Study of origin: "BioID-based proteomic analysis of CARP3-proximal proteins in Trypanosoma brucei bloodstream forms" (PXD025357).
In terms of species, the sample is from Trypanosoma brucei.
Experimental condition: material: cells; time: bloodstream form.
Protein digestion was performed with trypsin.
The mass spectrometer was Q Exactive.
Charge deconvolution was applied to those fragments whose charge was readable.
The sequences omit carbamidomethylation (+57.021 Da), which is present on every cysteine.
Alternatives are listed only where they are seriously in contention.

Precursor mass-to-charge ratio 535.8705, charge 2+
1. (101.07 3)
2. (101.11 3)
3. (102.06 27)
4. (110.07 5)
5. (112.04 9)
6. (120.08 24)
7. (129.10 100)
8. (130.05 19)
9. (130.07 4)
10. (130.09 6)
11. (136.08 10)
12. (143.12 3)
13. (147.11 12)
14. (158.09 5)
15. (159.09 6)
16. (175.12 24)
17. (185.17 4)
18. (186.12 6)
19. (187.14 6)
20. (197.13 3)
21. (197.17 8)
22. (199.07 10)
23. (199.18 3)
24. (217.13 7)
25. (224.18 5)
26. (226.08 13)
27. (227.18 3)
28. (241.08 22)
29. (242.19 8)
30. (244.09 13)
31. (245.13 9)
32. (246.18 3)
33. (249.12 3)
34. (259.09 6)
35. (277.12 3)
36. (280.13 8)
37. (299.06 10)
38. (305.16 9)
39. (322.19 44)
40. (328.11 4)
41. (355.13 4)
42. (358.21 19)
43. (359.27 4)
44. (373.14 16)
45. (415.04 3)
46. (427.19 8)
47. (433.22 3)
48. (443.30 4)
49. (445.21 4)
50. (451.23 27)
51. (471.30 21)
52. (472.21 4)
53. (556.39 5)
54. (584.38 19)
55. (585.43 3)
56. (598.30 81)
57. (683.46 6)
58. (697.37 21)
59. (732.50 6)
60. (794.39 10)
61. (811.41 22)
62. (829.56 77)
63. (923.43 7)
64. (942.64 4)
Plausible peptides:
1. KLPFLLLVK (prob. 99%)
Elemental formula: C55H95N11O10 | Precursor mass error: +0.1 ppm | Bond coverage: 7 of 8 | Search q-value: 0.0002 | Taxon: Trypanosoma brucei | Neutral mass: 1069.726 Da
Fragment assignments: 129.10 y1-H2O+, 829.56 y7+, 120.08 immonium F, 147.11 y1+, 242.19 b2+, 130.09 y1-NH3+, 732.50 y6+, 224.18 b2-H2O+, 942.64 y8+, 359.27 y3+, 585.43 y5+, 246.18 y2+, 101.11 a1+